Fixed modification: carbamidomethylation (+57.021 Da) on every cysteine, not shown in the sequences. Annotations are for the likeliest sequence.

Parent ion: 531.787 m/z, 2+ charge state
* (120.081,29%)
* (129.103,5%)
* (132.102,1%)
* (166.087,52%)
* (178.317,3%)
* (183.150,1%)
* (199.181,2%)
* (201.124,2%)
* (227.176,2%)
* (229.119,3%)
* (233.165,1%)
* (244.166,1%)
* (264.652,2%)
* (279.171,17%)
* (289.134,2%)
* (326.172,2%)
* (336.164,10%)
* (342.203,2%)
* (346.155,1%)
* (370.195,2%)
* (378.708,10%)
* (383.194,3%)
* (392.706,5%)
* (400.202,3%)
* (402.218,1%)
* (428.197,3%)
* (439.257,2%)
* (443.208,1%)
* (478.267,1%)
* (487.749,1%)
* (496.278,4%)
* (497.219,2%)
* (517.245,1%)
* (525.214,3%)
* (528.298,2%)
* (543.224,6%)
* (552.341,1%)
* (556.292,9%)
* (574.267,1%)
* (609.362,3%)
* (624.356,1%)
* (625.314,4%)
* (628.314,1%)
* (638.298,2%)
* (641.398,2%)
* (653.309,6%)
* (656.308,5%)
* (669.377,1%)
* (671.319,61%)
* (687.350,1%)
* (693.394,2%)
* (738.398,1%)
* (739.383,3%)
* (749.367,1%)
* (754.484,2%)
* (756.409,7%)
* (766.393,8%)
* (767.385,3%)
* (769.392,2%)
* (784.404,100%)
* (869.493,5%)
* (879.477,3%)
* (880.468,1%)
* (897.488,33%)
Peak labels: 166.087 y1; 279.171 y2; 289.134 b2; 346.155 b3; 443.208 b4; 556.292 b5; 671.319 b6; 336.164 b6^2+; 784.404 b7; 392.706 b7^2+; 897.488 b8; 653.309 b6-H2O; 766.393 b7-H2O; 879.477 b8-H2O; 880.468 b8-NH3; 528.298 a5; 756.409 a7; 869.493 a8; 199.181 internal LL-CO; 201.124 internal ID-CO; 227.176 internal LL; 229.119 internal ID; 326.172 internal PID; 342.203 internal IDL; 383.194 internal GPID; 428.197 internal CGPI; 439.257 internal PIDL; 552.341 internal PIDLL; 120.081 Imm-F
Proposed peptide: KCGPIDLLF
P(correct): 99%
Competing matches: none
Modifications: only the fixed ones
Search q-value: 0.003
Species: Homo sapiens
Residues whose order the peaks leave open: K1-C2

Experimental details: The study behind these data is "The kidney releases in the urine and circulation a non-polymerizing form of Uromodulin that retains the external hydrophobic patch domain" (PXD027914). Organism of origin: Homo sapiens. Experimental condition: method: Orbitrap Fusion Lumos, chymotrypsin digest, EThcD. Cleaved with chymotrypsin. Note that fragmentation was by HCD.